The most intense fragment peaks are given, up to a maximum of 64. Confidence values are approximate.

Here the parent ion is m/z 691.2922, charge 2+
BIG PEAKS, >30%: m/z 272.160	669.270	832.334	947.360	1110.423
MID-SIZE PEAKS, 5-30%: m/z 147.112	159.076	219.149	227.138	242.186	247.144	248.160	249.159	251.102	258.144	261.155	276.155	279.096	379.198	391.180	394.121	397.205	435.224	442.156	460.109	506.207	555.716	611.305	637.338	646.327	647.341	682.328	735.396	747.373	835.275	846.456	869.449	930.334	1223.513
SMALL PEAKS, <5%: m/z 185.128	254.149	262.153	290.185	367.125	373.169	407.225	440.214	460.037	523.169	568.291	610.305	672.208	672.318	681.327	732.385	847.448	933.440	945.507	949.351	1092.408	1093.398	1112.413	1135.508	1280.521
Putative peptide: TGLYN[+0.9840]YYDDEK (confident)
Mods: deamidation on N5; Bonds covered: 10 of 10; Measured neutral mass: 1380.570 Da; Order not fixed by the main ion series: none
Marked peaks:
147.112	y1
276.155	y2
391.180	y3
506.207	y4
669.270	y5
832.334	y6
947.360	y7
1110.423	y8
555.716	y8++
1223.513	y9
1280.521	y10
159.076	b2
272.160	b3
435.224	b4
258.144	y2-H2O
373.169	y3-H2O
930.334	y7-NH3
1092.408	y8-H2O
1093.398	y8-NH3
254.149	b3-H2O
407.225	a4
251.102	internal YN[+0.9840]-CO
279.096	internal YN[+0.9840]
394.121	internal YDD
442.156	internal YN[+0.9840]Y
523.169	internal YDDE

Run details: Organism(s): Homo sapiens. SILAC arginine labelling, urea lysis, 1:1 mixing, Lys-C and trypsin digestion, HILIC peptide fractionation, nano reversed-phase C18 50 cm column LC-MS/MS on a Q Exactive, Top10 data-dependent acquisition. Conditions of this sample: strain: U2OS; material: whole cell lysate; method: SILAC (light vs heavy arginine), Q Exactive Top10 DDA. The digest was prepared with trypsin. For these spectra the fragmentation method was HCD.